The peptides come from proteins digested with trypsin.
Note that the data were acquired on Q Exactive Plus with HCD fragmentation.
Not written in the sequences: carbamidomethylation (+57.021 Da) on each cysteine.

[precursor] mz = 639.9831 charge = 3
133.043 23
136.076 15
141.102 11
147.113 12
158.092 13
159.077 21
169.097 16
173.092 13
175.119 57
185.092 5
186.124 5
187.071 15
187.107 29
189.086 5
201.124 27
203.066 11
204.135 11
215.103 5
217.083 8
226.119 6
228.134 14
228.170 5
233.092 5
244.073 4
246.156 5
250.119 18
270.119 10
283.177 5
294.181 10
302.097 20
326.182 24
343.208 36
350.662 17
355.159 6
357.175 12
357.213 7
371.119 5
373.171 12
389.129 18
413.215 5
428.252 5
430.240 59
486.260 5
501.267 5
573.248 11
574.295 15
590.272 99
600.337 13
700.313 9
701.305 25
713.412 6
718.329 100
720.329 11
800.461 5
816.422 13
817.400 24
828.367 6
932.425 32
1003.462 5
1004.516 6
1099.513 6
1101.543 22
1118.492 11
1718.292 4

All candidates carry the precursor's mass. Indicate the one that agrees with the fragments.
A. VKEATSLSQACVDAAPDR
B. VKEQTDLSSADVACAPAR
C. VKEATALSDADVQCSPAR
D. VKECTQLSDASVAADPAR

VKEATALSDADVQCSPAR, labeled C.

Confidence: 99%
Assigned peaks: 718.33 is y6, 590.27 is y5, 430.24 is y4, 175.12 is y1, 343.21 is y3, 932.43 is y8, 187.11 is int(DV-CO), 201.12 is int(LS), 701.31 is y6-NH3, 326.18 is y3-NH3, 817.40 is y7, 133.04 is imm C(cam), 1101.54 is b11, 159.08 is int(DA-CO), 302.10 is int(DAD), 389.13 is int(SDAD), 350.66 is y6-H2O 2+, 169.10 is int(PA), 187.07 is int(DA), 228.13 is int(VQ), 158.09 is y1-NH3, 173.09 is int(AT), 600.34 is b6, 373.17 is int(EATA), 203.07 is int(SD), 141.10 is int(PA-CO), 1118.49 is y10, 573.25 is y5-NH3, 700.31 is y6-H2O, 357.21 is b3, 713.41 is b7, 185.09 is int(SP), 413.22 is y4-NH3, 246.16 is y2, 1003.46 is y9, 428.25 is b4, 228.17 is b2, 215.10 is int(DV)